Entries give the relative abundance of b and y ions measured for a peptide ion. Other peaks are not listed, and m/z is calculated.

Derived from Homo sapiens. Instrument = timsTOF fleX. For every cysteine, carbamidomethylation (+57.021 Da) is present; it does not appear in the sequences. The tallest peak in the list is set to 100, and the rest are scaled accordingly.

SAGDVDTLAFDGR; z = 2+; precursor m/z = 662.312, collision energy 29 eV
331.125=39 = b4
430.193=65 = b5
494.236=68 = y4
565.273=100 = y5
678.357=61 = y6
779.405=45 = y7
894.432=64 = y8
993.500=80 = y9
1165.548=48 = y11

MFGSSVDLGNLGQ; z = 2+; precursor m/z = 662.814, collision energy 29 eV
488.246=68 = y5
601.330=81 = y6
716.357=42 = y7
724.297=74 = b7
837.381=100 = b8
1008.445=51 = b10
1121.530=54 = b11

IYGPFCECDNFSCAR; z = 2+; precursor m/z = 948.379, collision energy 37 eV
493.219=64 = y4
578.297=13 = b5
738.328=17 = b6
754.330=51 = y6
867.371=100 = b7
1027.401=33 = b8
1029.388=13 = y8
1142.428=13 = b9
1158.430=77 = y9
1318.461=70 = y10
1403.539=61 = b11

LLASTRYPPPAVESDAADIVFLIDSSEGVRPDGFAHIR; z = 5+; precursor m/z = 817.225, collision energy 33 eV
385.245=23 = b4
451.758=53 = b8^2
486.292=53 = b5
500.285=54 = b9^2
534.789=20 = y9^2
584.323=83 = y10^2
584.330=72 = b11^2
612.833=100 = y11^2
633.864=36 = b12^2
642.393=59 = b6
677.355=70 = y12^2
698.385=23 = b13^2
700.389=43 = y6
720.871=64 = y13^2
741.901=42 = b14^2
764.387=39 = y14^2
799.415=33 = b15^2
805.457=52 = b7
821.900=31 = y15^2
834.933=52 = b16^2
870.452=22 = b17^2
878.442=66 = y16^2
902.509=7 = b8
912.469=7 = y8
927.965=55 = b18^2
934.984=66 = y17^2
984.507=68 = b19^2
999.562=16 = b9
1008.518=55 = y18^2
1034.042=54 = b20^2
1058.053=31 = y19^2
1107.576=48 = b21^2
1114.595=27 = y20^2
1164.118=28 = b22^2
1167.652=41 = b11
1172.108=39 = y21^2
1266.720=36 = b12

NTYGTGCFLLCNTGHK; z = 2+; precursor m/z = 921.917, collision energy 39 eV
379.161=33 = b3
442.241=100 = y4
556.284=66 = y5
716.314=75 = y6
754.282=51 = b7
829.398=55 = y7
901.351=12 = b8
942.483=12 = y8
1014.435=72 = b9
1127.519=25 = b10
1306.603=12 = y11
1464.672=32 = y13

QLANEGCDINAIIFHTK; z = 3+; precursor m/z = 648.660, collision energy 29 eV
242.150=50 = b2
379.732=84 = y6^2
385.219=50 = y3
415.250=75 = y7^2
528.814=62 = y9^2
532.288=73 = y4
556.273=39 = b5
613.294=44 = b6
645.372=87 = y5
666.342=96 = y11^2
694.853=100 = y12^2
758.456=50 = y6
759.375=48 = y13^2
773.325=44 = b7
816.396=64 = y14^2
829.493=94 = y7
848.909=45 = b15^2
851.914=76 = y15^2
888.352=77 = b8
908.457=61 = y16^2
943.536=85 = y8
1001.436=21 = b9
1171.647=25 = y10
1186.516=27 = b11

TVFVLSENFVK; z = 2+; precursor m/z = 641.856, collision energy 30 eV
348.192=51 = b3
447.260=72 = b4
507.293=50 = y4
560.344=39 = b5
636.335=35 = y5
723.367=100 = y6
836.451=60 = y7
935.520=33 = y8
1037.530=44 = b9
1082.588=71 = y9

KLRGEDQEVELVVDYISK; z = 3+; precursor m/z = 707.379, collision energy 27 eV
478.743=91 = b8^2
528.278=78 = b9^2
592.799=49 = b10^2
625.319=87 = y5
649.341=100 = b11^2
698.875=31 = b12^2
699.378=47 = b6
724.388=53 = y6
823.456=61 = y7
827.437=53 = b7
887.455=58 = b15^2
936.540=24 = y8
956.480=53 = b8
1065.583=25 = y9
1164.651=27 = y10

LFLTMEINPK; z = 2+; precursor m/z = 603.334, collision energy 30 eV
261.160=59 = b2
358.208=50 = y3
374.244=49 = b3
471.293=64 = y4
475.292=50 = b4
600.335=47 = y5
606.332=70 = b5
731.376=40 = y6
735.375=37 = b6
832.423=87 = y7
848.459=52 = b7
945.507=100 = y8
1092.576=40 = y9

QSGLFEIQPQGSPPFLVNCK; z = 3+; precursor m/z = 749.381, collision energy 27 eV
386.203=57 = b4
487.760=100 = y8^2
531.276=66 = y9^2
662.314=25 = b6
672.342=92 = y12^2
736.372=58 = y13^2
775.398=27 = b7
792.914=51 = y14^2
903.457=47 = b8
974.513=67 = y8
1118.566=10 = y10
1272.622=28 = b12

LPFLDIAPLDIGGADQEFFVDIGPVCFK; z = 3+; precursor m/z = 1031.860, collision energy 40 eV
294.181=74 = y2
454.212=82 = y3
471.297=56 = b4
586.324=42 = b5
650.333=84 = y5
699.408=100 = b6
707.354=73 = y6
770.445=96 = b7
820.439=44 = y7
935.466=59 = y8
980.582=23 = b9
1034.534=24 = y9
1095.609=44 = b10
1181.602=54 = y10
1208.693=51 = b11
1265.714=12 = b12
1328.671=52 = y11
1393.773=75 = b14

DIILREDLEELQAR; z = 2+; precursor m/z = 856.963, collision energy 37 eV
374.215=10 = y3
611.388=64 = b5
616.341=44 = y5
855.457=11 = b7
858.468=100 = y7
973.495=45 = y8
1226.626=74 = b10

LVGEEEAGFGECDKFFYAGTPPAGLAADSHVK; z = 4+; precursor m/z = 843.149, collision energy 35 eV
399.224=63 = b4
449.243=25 = y9^2
533.288=100 = y11^2
581.814=60 = y12^2
585.299=20 = y5
727.373=43 = y7
728.346=31 = b7
840.457=26 = y8
897.479=45 = y9
968.516=30 = y10
1053.959=64 = b19^2
1065.569=26 = y11
1118.500=37 = b11

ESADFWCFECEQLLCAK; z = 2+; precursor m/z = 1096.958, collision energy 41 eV
378.181=67 = y3
403.146=51 = b4
491.265=66 = y4
550.214=62 = b5
604.349=87 = y5
732.407=79 = y6
736.294=86 = b6
861.450=100 = y7
896.324=84 = b7
1021.481=51 = y8
1043.393=41 = b8
1150.523=36 = y9
1172.435=54 = b9
1297.592=51 = y10
1457.622=33 = y11
1643.702=46 = y12